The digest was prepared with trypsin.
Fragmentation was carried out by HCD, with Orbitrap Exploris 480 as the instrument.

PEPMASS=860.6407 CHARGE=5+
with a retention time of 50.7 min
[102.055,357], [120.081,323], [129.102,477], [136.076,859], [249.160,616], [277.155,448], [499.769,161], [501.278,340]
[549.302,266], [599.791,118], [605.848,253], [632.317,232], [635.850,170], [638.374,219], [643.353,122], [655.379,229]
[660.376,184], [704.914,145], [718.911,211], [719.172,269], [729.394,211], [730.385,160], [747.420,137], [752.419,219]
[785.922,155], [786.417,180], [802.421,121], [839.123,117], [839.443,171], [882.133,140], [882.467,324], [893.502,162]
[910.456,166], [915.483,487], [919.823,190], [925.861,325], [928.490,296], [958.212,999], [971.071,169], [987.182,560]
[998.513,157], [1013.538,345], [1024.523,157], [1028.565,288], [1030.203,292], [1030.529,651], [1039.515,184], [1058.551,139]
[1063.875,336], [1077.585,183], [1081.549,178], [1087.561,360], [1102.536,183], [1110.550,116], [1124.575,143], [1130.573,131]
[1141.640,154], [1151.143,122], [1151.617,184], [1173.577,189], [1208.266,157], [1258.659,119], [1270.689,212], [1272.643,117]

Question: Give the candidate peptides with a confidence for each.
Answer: LYVGNLSYEATESDLEDVFKGIGEVNSVEIIYNPRTHK
Probability: 99%

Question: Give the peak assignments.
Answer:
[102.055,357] imm(E), [120.081,323] imm(F), [129.102,477] y1-H2O, [136.076,859] imm(Y), [249.160,616] a2, [277.155,448] b2, [499.769,161] unassigned, [501.278,340] unassigned
[549.302,266] unassigned, [599.791,118] unassigned, [605.848,253] unassigned, [632.317,232] unassigned, [635.850,170] y10++, [638.374,219] y5, [643.353,122] b6-NH3, [655.379,229] unassigned
[660.376,184] b6, [704.914,145] unassigned, [718.911,211] unassigned, [719.172,269] unassigned, [729.394,211] b7-H2O, [730.385,160] b7-NH3, [747.420,137] unassigned, [752.419,219] y6
[785.922,155] y13++, [786.417,180] y13++ M+1, [802.421,121] unassigned, [839.123,117] y22+++, [839.443,171] unassigned, [882.133,140] y23+++, [882.467,324] y23+++ M+1, [893.502,162] unassigned
[910.456,166] b8, [915.483,487] y7, [919.823,190] y24+++, [925.861,325] unassigned, [928.490,296] y16++, [958.212,999] unassigned, [971.071,169] unassigned, [987.182,560] y26+++
[998.513,157] unassigned, [1013.538,345] y18++, [1024.523,157] unassigned, [1028.565,288] y8, [1030.203,292] y27+++, [1030.529,651] y27+++ M+1, [1039.515,184] b9, [1058.551,139] unassigned
[1063.875,336] y28+++, [1077.585,183] y19++, [1081.549,178] unassigned, [1087.561,360] y29+++, [1102.536,183] unassigned, [1110.550,116] b10, [1124.575,143] unassigned, [1130.573,131] y30+++
[1141.640,154] y9, [1151.143,122] y20++, [1151.617,184] unassigned, [1173.577,189] unassigned, [1208.266,157] unassigned, [1258.659,119] unassigned, [1270.689,212] y10, [1272.643,117] unassigned

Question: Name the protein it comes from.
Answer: RNP-1 like RNA-binding protein (Amuc_0967, B2UQR4), residues 101 to 138.

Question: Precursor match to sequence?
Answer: Calc. m/z 860.6349, error +6.7 ppm.